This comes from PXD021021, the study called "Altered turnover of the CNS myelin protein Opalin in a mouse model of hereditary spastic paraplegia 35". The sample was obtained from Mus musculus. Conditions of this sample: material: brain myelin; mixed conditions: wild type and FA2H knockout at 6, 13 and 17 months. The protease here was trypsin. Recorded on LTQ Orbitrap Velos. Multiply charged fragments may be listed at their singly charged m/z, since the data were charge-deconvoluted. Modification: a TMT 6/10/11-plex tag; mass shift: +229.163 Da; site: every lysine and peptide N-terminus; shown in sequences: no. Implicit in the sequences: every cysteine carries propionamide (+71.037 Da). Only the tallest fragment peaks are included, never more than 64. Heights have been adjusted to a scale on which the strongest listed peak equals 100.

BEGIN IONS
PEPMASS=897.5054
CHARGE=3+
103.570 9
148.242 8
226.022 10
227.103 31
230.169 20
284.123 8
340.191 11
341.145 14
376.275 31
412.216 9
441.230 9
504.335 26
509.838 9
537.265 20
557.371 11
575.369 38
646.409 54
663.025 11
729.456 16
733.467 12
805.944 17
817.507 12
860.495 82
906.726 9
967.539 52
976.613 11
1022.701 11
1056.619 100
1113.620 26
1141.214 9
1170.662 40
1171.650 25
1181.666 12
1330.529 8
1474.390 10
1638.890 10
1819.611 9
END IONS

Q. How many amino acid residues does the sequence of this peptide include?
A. Number of residues: 21.

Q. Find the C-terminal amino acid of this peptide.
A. Lysine, symbol K.

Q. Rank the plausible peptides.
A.
1) VLICMPVGGPELTLASYAAQK, high

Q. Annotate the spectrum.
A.
227.103 internal PE
230.169 cleaved tag
284.123 internal GPE
341.145 internal GGPE
376.275 y1
504.335 y2
537.265 internal PVGGPE
575.369 y3
646.409 y4
729.456 b4
860.495 b5
967.539 y7
1056.619 b7
1113.620 b8
1170.662 b9
1181.666 y9

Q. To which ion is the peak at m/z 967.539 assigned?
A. That peak, m/z 967.539, is y7: the last 7 residues (ASYAAQK), charge 1+.